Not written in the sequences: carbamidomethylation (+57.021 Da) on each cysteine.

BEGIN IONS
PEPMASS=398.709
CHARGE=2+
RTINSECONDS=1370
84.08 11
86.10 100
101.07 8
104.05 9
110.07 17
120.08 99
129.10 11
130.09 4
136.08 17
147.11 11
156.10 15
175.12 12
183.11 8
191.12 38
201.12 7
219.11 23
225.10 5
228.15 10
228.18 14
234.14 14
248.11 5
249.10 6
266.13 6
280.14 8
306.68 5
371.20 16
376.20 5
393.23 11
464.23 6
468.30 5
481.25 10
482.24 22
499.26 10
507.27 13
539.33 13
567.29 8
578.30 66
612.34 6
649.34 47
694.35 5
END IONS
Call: FAANFAR (98%)
Modifications: none
Calculated monoisotopic mass: 795.4028 Da
Intensity explained: 45%
From protein: Carboxylic ester hydrolase (LOC100051065, A0A3Q2LAR7)
Species: Equus caballus
Precursor neutral mass: 795.403 Da
Annotated peaks:
y1 175.12
y3 393.23
y4 507.27
y5 578.30
y6 649.34
b2 219.11
y3-NH3 376.20
a2 191.12
immonium F 120.08

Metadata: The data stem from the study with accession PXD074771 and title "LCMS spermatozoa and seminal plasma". The origin of the sample is Equus caballus. Sample details: material: spermatozoa (semen pellet). The peptides result from digestion with trypsin. Instrument = Q Exactive HF; fragmentation = HCD.